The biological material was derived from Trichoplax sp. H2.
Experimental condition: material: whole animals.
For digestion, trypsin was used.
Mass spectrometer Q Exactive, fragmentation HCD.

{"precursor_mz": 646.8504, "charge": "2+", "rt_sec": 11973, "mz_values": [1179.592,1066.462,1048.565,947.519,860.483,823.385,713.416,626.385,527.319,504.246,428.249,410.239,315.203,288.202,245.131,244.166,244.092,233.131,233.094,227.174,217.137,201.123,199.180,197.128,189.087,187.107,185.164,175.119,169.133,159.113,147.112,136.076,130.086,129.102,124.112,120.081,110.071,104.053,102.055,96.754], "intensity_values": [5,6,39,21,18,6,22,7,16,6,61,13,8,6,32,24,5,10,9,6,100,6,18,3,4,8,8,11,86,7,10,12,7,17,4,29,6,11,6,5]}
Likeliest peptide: IMTSFSVVPSPK
Match probability: 99%
Error: +1.3 ppm
Share of listed intensity explained: 80%
Bonds covered: 9 of 11
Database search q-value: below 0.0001
Protein: Tubulin beta chain (TRIADDRAFT_22309, B3RS67)
Position in protein: 166-177
Stretches of unproven order: I1-M2, P9-S10
Fragment annotation:
  104.053 imm M
  120.081 imm F
  129.102 y_1-H2O
  130.086 y_1-NH3
  147.112 y_1
  159.113 int(SV-CO)
  169.133 int(VP-CO)
  187.107 int(SV)
  189.087 int(TS)
  197.128 int(VP)
  217.137 a_2
  233.094 int(MT)
  244.166 y_2
  245.131 b_2
  410.239 y_4-H2O
  428.249 y_4
  527.319 y_5
  626.385 y_6
  713.416 y_7
  860.483 y_8
  947.519 y_9
  1048.565 y_10